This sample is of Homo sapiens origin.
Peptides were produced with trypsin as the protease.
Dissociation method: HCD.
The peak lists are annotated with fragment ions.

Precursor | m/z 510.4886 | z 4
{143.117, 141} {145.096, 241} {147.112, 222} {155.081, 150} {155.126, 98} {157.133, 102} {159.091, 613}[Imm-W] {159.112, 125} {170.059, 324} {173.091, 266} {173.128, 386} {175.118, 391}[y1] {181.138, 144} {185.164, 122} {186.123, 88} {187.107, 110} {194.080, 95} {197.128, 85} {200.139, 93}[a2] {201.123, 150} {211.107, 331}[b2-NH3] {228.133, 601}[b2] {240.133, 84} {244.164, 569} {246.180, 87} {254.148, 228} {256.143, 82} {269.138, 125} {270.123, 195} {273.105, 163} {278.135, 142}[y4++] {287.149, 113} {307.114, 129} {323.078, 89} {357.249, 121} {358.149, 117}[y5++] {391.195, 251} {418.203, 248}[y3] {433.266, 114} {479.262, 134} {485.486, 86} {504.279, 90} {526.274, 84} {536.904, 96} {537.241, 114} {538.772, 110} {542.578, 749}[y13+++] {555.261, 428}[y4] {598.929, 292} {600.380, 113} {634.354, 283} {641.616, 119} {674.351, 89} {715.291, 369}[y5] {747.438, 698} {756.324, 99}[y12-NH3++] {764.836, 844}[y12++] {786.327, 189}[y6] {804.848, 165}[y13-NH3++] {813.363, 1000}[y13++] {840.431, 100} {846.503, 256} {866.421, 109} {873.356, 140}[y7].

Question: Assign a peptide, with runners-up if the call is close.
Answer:
* VQWPPRELC[+57.0215]SAC[+57.0215]HNER, probability 0.99